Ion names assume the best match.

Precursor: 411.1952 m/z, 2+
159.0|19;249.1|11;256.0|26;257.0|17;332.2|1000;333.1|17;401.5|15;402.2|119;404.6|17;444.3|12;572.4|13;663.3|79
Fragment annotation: 332.2 = y5^2+ | 402.2 = parent-H2O^2+ | 663.3 = y5 | 256.0 = b3
Putative peptide: ASPEFDR
P(correct): 0.90
Other contenders: none
Modifications: none; Calculated monoisotopic mass: 820.3715 Da; Precursor mass error: +5.2 ppm; Bonds covered: 2 of 6; Neutral mass: 820.376 Da; Residues the ladder does not order: A1-S2, E4-R7

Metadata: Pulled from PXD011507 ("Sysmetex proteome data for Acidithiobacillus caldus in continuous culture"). The sample material stems from Acidithiobacillus caldus. Sample details: strain: DSM 8584; genome: GCF_000175575.2; setting: axenic continuous culture, 38 °C; medium: Mackintosh basal salt medium with 5 mM potassium tetrathionate, pH 2.0. The protein sample was treated with trypsin for digestion. The peptide ions were fragmented by CID; the mass spectrometer was LTQ Orbitrap Elite. Fragment m/z values are accurate only to about 0.5.